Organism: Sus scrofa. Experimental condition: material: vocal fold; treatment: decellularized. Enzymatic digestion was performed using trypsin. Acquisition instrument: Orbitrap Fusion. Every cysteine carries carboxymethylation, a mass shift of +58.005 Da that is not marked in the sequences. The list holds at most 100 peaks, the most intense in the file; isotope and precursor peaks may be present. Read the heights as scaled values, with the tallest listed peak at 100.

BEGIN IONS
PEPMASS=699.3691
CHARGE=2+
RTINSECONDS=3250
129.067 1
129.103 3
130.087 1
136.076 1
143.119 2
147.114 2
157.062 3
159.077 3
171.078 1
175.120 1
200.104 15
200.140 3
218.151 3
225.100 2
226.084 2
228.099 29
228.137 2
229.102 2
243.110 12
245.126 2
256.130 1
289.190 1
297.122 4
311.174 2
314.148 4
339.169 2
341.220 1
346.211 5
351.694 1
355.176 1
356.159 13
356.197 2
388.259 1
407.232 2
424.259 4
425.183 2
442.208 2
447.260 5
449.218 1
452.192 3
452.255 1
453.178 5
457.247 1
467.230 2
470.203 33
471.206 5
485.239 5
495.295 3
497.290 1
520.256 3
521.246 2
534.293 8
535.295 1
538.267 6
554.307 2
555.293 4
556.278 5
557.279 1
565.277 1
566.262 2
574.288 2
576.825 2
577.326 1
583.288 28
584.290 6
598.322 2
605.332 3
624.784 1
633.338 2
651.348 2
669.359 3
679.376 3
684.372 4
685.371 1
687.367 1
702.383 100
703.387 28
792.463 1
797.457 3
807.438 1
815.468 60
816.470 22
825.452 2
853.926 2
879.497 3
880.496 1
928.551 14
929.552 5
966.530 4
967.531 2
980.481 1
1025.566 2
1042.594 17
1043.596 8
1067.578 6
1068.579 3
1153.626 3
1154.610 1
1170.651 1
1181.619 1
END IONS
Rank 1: (fo)-GAAQNIIPASTGAAK
Posterior probability: 85%
Next best: other 15%
Explained intensity: 83%
Peak identities:
- 129.07: a2
- 129.10: y1-18
- 130.09: y1-17
- 147.11: y1
- 157.06: b2
- 159.08: int AS
- 200.10: a3
- 200.14: y2-18
- 218.15: y2
- 228.10: b3
- 228.14: int NI
- 229.10: b3 iso1
- 243.11: int QN
- 256.13: int PAS
- 289.19: y3
- 314.15: int AQN
- 341.22: int NII
- 346.21: y4
- 351.69: y8^2
- 356.16: b4
- 356.20: int QNI
- 442.21: a5
- 447.26: y5
- 452.19: b5-18
- 453.18: b5-17
- 470.20: b5
- 471.21: b5 iso1
- 485.24: int PASTGA
- 534.29: y6
- 535.30: y6 iso1
- 555.29: a6
- 565.28: b6-18
- 566.26: b6-17
- 576.83: y12-18^2
- 577.33: y12-18^2 iso1
- 583.29: b6
- 584.29: b6 iso1
- 605.33: y7
- 684.37: y8-18
- 685.37: y8-18 iso1
- 702.38: y8
- 703.39: y8 iso1
- 797.46: y9-18
- 815.47: y9
- 816.47: y9 iso1
- 928.55: y10
- 929.55: y10 iso1
- 1025.57: y11-17
- 1042.59: y11
- 1043.60: y11 iso1
- 1153.63: y12-17
- 1170.65: y12